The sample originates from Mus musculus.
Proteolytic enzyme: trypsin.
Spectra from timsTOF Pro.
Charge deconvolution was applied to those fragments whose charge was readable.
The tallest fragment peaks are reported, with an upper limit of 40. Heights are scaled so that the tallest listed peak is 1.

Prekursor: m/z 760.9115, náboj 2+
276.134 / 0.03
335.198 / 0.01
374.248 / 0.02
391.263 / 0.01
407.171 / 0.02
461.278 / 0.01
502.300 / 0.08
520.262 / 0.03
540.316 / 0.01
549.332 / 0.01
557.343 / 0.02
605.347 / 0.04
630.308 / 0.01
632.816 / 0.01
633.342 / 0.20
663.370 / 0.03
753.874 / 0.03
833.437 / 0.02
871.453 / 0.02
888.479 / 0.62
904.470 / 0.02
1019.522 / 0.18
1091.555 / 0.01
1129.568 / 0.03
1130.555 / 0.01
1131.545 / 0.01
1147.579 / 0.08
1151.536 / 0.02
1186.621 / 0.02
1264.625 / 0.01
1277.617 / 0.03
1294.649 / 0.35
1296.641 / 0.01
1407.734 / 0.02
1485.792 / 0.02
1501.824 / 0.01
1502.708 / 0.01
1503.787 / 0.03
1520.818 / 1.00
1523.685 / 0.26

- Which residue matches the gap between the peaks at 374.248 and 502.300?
  The separation is 128.052, consistent with glutamine (Q) at residue mass 128.059.

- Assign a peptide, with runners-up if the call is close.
  LIFQMPQNK[hydroxyisobutyryl]STK
Probability: 0.90

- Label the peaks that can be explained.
  276.134 internal FQ
335.198 y3
374.248 b3
502.300 b4
520.262 internal IFQM
549.332 y4
605.347 a5
633.342 b5
663.370 y5
871.453 y7-NH3
888.479 y7
1019.522 y8
1129.568 y9-H2O
1130.555 y9-NH3
1147.579 y9
1186.621 b9
1277.617 y10-NH3
1294.649 y10
1407.734 y11
1520.818 p

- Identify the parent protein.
  Ras GTPase-activating-like protein IQGAP1 (Iqgap1, Q9JKF1), residues 989 to 1000 (not unique: other genes encoding it, 1).

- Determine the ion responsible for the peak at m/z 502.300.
  m/z 502.300 represents b4, namely the first 4 residues (LIFQ), charge 1+.

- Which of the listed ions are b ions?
  b3, b4, b5 and b9.

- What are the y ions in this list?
  y3, y4, y5, y7, y8, y9, y10 and y11.